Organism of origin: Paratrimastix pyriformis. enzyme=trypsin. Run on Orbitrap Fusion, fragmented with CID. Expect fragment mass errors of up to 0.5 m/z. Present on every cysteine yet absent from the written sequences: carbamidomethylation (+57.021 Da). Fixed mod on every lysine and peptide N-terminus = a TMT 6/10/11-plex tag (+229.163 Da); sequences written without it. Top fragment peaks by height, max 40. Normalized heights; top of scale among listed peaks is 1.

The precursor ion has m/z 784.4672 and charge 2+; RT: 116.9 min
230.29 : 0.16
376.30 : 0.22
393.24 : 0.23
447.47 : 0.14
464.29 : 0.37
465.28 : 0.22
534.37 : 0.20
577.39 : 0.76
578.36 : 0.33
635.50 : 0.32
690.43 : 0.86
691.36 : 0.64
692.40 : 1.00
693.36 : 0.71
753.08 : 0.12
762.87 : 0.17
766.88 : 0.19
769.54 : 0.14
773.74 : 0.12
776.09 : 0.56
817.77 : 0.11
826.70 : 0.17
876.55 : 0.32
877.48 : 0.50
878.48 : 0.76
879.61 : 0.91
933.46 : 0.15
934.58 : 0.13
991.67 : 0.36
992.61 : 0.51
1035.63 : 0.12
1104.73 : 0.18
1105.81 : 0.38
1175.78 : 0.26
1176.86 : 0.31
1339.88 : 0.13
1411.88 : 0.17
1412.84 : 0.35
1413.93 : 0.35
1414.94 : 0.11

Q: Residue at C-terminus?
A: Lysine, K.

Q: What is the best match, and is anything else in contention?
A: YALLWGTSAK
Assignment confidence: almost certain, 99%
Also possible: nothing close

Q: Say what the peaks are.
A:
m/z 376.30: y1
m/z 393.24: b1
m/z 447.47: y2
m/z 464.29: b2
m/z 534.37: y3
m/z 577.39: b3
m/z 578.36: b3 iso1
m/z 635.50: y4
m/z 690.43: b4
m/z 692.40: y5
m/z 876.55: b5
m/z 878.48: y6
m/z 933.46: b6
m/z 991.67: y7
m/z 1104.73: y8
m/z 1175.78: y9

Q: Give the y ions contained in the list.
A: y1, y2, y3, y4, y5, y6, y7, y8 and y9.

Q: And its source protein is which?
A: Developmentally-regulated GTP-binding protein 2 (PAPYR_3672, A0ABQ8UM67), residues 289 to 298.

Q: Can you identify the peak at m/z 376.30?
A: At m/z 376.30: y1, corresponding to the last residue (K), charge 1+.

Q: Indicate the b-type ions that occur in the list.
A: b1, b2, b3, b4, b5 and b6.